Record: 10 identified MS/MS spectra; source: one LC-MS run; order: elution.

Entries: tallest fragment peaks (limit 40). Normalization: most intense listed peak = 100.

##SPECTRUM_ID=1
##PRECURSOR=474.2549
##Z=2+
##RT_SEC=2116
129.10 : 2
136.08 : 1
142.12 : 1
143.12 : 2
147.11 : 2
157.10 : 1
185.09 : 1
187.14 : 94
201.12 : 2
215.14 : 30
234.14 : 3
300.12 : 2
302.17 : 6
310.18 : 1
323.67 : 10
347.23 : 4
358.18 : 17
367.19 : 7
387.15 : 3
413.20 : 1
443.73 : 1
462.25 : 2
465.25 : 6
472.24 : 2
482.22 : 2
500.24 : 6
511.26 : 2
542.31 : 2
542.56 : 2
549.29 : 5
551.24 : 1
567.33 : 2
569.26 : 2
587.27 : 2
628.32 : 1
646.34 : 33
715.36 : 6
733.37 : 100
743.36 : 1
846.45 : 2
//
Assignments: y1-H2O = 129.10; y1 = 147.11; int(SP-CO) = 157.10; int(SP) = 185.09; a2 = 187.14; int(LS) = 201.12; b2 = 215.14; y2 = 234.14; int(PSD) = 300.12; b3 = 302.17; y6^2 = 323.67; y3 = 347.23; y7-H2O^2 = 358.18; y7^2 = 367.19; int(SPSD) = 387.15; int(PSDL) = 413.20; y4 = 462.25; precursor-H2O^2 = 465.25; int(PSDLS) = 500.24; y5 = 549.29; y6-H2O = 628.32; y6 = 646.34; y7-H2O = 715.36; y7 = 733.37; y8 = 846.45
Match: TLSPSDLSK
Est. probability: 99%

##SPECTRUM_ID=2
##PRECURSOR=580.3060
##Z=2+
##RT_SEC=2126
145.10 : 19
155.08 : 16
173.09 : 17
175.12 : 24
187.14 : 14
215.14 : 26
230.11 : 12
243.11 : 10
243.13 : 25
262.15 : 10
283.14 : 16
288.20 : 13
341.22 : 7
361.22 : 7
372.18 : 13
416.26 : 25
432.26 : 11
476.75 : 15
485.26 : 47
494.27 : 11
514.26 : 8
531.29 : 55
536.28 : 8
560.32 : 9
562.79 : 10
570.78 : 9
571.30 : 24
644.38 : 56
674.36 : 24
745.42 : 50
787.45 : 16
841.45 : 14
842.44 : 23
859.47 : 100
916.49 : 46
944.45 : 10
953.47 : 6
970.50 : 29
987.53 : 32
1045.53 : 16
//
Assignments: a2 = 145.10; b2-H2O = 155.08; b2 = 173.09; y1 = 175.12; int(TL-CO) = 187.14; int(TL) = 215.14; int(TQ) = 230.11; int(QN) = 243.11; b3-H2O = 283.14; y2 = 288.20; y3 = 416.26; y8-H2O^2 = 485.26; y8^2 = 494.27; y4-NH3 = 514.26; y4 = 531.29; y9-NH3^2 = 536.28; precursor-H2O^2 = 571.30; y5 = 644.38; y6 = 745.42; y7-H2O = 841.45; y7-NH3 = 842.44; y7 = 859.47; y8-NH3 = 970.50; y8 = 987.53
Match: ATQNTLDQLR
Est. probability: 99%
Another precursor seems to contribute: IEELNQAVSR, 2+, precursor 579.81. Ions: b2 = 243.13; y2 = 262.15; y3 = 361.22; b3 = 372.18; y4 = 432.26; y5 = 560.32; y6 = 674.36; y7 = 787.45; y8 = 916.49; y9 = 1045.53

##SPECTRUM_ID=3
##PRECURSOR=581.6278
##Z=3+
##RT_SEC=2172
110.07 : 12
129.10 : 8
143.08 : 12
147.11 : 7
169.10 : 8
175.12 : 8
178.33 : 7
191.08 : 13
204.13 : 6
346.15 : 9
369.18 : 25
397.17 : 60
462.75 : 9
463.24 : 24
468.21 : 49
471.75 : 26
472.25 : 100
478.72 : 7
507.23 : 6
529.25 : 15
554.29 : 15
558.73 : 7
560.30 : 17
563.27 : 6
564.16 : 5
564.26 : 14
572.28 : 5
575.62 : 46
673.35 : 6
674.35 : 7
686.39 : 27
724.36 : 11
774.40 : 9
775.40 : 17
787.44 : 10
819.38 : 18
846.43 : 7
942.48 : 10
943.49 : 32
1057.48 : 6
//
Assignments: imm(H) = 110.07; y1-H2O = 129.10; y1 = 147.11; y8^2 = 462.75; b8^2 = 478.72; b9^2 = 529.25; precursor-CH4SO^3 = 560.30; precursor-H2O^3 = 575.62; y6 = 686.39; b13-H2O^2 = 724.36; y7 = 787.44; b7 = 819.38; b9 = 1057.48
Match: M(ox)RPSPYAHTPPLTMK
Est. probability: 90%

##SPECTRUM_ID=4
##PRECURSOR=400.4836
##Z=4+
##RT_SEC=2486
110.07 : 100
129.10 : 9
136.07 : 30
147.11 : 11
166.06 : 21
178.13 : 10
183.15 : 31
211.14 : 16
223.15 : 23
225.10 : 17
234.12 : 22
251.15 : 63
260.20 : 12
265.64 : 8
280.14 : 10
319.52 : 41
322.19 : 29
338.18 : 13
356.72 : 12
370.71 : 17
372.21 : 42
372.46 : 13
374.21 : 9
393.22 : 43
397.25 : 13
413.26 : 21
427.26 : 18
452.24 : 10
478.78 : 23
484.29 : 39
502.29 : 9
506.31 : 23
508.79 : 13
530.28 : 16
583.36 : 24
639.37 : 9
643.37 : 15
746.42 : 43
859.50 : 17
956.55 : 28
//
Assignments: imm(H) = 110.07; y1-H2O = 129.10; imm(Y) = 136.07; y1 = 147.11; int(PL-CO) = 183.15; int(PL) = 211.14; a2 = 223.15; int(SH) = 225.10; b2 = 251.15; y2 = 260.20; int(HAA) = 280.14; y8^3 = 319.52; b3 = 322.19; int(SHL) = 338.18; b7^2 = 370.71; y13^4 = 372.21; y13^4 isotope = 372.46; int(PLY) = 374.21; b4 = 393.22; y3 = 397.25; b8^2 = 427.26; y8^2 = 478.78; y4 = 484.29; b5 = 506.31; b9^2 = 508.79; y5 = 583.36; y11^2 = 639.37; b6 = 643.37; y6 = 746.42; y7 = 859.50; y8 = 956.55
Match: LHAALHPLYVSHLK
Est. probability: 99%

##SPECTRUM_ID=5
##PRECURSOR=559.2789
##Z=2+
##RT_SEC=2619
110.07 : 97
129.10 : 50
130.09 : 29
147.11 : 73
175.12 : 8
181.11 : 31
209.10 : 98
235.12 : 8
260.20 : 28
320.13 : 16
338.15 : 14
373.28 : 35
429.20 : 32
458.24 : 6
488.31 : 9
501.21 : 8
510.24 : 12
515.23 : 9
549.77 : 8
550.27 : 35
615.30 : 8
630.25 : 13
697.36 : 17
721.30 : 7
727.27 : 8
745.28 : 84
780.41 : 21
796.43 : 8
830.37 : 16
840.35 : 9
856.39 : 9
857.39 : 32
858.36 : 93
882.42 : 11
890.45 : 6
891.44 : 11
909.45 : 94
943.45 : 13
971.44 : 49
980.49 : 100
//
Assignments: imm(H) = 110.07; y1-H2O = 129.10; y1-NH3 = 130.09; y1 = 147.11; a2 = 181.11; b2 = 209.10; y2 = 260.20; b3-H2O = 320.13; b3 = 338.15; y3 = 373.28; y4 = 488.31; b4 = 501.21; precursor-H2O^2 = 550.27; b5 = 630.25; b6-H2O = 727.27; b6 = 745.28; y6 = 780.41; a7 = 830.37; b7-H2O = 840.35; b7 = 858.36; y7-H2O = 891.44; y7 = 909.45; a8 = 943.45; b8 = 971.44; y8 = 980.49
Match: HAEYEDLLK
Est. probability: 99%

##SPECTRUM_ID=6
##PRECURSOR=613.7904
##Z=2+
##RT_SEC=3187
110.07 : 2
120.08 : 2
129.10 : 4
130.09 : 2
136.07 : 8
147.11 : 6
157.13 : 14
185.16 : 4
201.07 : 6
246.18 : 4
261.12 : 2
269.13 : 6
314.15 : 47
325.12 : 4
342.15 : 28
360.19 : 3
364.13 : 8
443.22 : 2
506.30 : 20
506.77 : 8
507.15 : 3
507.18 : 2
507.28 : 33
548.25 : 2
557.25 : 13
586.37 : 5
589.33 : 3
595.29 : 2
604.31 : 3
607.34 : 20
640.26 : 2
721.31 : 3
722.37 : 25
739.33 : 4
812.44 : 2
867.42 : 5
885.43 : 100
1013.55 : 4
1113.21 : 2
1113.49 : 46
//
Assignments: y1-H2O = 129.10; y1-NH3 = 130.09; imm(Y) = 136.07; y1 = 147.11; y2 = 246.18; int(PY) = 261.12; a2 = 314.15; b2 = 342.15; int(PYV) = 360.19; y7^2 = 443.22; y4 = 506.30; int(C(nem)YD) = 507.15; y8-H2O^2 = 548.25; y8^2 = 557.25; y5-H2O = 589.33; y5 = 607.34; y6 = 722.37; y7-H2O = 867.42; y7 = 885.43; y8 = 1113.49
Match: LC(nem)YDTPYVK
Est. probability: 99%

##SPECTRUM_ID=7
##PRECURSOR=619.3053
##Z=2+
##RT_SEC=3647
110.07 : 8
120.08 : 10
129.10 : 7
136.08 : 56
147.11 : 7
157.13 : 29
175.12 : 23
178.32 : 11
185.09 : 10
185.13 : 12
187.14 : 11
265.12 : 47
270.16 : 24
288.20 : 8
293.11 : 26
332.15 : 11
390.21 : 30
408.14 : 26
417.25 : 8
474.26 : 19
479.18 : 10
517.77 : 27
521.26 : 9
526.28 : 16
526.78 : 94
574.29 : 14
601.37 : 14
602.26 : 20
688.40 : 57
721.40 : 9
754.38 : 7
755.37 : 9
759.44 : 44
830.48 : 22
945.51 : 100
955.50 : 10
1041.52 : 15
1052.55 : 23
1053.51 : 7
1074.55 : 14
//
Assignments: imm(Y) = 136.08; int(AL-CO) = 157.13; y1 = 175.12; int(AL) = 185.13; a2 = 265.12; y2 = 288.20; b2 = 293.11; b3 = 408.14; y3 = 417.25; b4 = 479.18; y5 = 601.37; y6 = 688.40; y7 = 759.44; y8 = 830.48; y9 = 945.51; y10 = 1074.55
Match: YEDAASALEIR
Est. probability: 99%

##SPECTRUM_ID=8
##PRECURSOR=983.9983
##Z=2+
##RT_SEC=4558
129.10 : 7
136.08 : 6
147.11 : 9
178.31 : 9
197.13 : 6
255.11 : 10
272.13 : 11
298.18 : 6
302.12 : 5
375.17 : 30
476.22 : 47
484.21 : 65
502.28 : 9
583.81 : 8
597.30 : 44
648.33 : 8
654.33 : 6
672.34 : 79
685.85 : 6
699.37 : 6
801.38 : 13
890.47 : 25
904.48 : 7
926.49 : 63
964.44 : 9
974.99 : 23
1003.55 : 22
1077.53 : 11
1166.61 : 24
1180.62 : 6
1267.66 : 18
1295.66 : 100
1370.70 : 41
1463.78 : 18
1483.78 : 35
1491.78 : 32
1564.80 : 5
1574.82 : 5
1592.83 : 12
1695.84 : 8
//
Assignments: y1-H2O = 129.10; imm(Y) = 136.08; y1 = 147.11; int(PV) = 197.13; b2-NH3 = 255.11; b2 = 272.13; int(PVT) = 298.18; y2 = 375.17; y3 = 476.22; b4 = 484.21; b9^2 = 502.28; b10^2 = 583.81; b5 = 597.30; b11^2 = 648.33; y5-H2O = 654.33; y5 = 672.34; y11^2 = 685.85; int(PPVLYE) = 699.37; y6 = 801.38; b8 = 890.47; y15^2 = 926.49; y7 = 964.44; precursor-H2O^2 = 974.99; b9 = 1003.55; y8 = 1077.53; b10 = 1166.61; a11 = 1267.66; b11 = 1295.66; y11 = 1370.70; a13 = 1463.78; y12 = 1483.78; b13 = 1491.78; b14-H2O = 1574.82; b14 = 1592.83
Match: DRPDLPPVLYEPVTC(nem)K
Est. probability: 99%

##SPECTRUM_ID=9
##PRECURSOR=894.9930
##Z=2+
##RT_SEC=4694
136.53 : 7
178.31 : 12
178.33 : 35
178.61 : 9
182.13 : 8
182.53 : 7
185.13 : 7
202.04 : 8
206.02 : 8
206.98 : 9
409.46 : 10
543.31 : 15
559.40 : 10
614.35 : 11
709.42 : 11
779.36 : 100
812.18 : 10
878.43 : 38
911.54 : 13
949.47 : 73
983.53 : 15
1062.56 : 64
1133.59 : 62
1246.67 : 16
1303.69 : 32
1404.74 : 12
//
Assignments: b2 = 185.13; b6 = 543.31; b8-H2O = 709.42; y7 = 779.36; y8 = 878.43; y9 = 949.47; y10 = 1062.56; y11 = 1133.59; y12 = 1246.67; y13 = 1303.69; y14 = 1404.74
Match: ALISTGLAIAVPEGTYGR
Est. probability: 95%

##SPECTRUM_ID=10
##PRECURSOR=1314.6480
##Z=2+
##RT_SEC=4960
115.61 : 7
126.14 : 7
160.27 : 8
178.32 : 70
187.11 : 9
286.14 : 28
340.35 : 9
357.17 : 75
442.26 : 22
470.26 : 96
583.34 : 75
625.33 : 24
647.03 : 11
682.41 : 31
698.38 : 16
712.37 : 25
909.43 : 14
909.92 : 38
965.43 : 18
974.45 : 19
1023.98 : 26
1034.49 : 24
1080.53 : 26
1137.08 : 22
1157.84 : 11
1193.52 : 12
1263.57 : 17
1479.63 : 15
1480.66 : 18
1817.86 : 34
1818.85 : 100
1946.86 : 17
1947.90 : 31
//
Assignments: a2 = 187.11; b3 = 286.14; b4 = 357.17; a5 = 442.26; b5 = 470.26; b6 = 583.34; y5 = 625.33; b7 = 682.41; y6 = 712.37; y17^2 = 909.43; y18-NH3^2 = 965.43; y9 = 1034.49; y12 = 1263.57; y14 = 1479.63; y17 = 1817.86; y18 = 1946.86
Match: DVAALIVEPIQSEGGDNHASPSFFK
Est. probability: 90%

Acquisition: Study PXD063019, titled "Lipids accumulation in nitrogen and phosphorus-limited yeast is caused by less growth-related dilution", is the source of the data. The study's record names Yarrowia lipolytica and Rhodotorula toruloides. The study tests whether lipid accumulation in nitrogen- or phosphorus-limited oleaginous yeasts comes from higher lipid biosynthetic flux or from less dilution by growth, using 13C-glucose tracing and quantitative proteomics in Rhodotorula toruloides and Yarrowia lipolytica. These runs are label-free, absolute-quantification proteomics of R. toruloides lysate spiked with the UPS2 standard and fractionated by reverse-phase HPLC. Sample conditions: strain: IFO0880; material: cells; method: label-free data-dependent acquisition, Orbitrap Fusion Lumos. Proteins were subjected to digestion with trypsin. Note that fragmentation was by HCD.